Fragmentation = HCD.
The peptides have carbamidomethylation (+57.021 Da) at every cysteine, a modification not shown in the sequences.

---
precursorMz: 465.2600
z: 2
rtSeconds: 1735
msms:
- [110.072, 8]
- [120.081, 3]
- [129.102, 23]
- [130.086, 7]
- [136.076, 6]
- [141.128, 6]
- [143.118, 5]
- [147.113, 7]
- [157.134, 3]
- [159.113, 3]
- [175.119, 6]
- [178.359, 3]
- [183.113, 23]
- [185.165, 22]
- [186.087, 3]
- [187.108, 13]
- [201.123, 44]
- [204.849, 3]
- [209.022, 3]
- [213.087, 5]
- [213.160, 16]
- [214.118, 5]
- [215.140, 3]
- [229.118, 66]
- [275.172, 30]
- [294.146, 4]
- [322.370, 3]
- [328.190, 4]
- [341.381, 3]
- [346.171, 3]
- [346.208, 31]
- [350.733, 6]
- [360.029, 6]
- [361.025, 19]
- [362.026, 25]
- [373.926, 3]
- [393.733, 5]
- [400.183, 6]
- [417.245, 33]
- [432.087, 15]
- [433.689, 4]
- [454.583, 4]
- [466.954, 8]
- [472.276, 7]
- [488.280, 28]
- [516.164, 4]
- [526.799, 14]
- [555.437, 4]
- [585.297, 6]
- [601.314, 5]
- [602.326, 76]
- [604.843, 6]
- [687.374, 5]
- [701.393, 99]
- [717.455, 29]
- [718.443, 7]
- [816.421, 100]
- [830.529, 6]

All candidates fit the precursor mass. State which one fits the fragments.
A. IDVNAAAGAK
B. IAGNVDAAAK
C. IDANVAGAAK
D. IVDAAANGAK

Option A: IDVNAAAGAK. Matched b and y ions by option: 10 for A, 2 for B, 6 for C and 6 for D.

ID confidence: 0.90
Peaks accounted for: 129.10 y1-H2O+ | 130.09 y1-NH3+ | 147.11 y1+ | 186.09 int(NA) | 201.12 a2+ | 214.12 int(VN) | 229.12 b2+ | 275.17 y3+ | 328.19 b3+ | 346.21 y4+ | 400.18 int(DVNA) | 417.25 y5+ | 488.28 y6+ | 585.30 y7-NH3+ | 602.33 y7+ | 701.39 y8+ | 816.42 y9+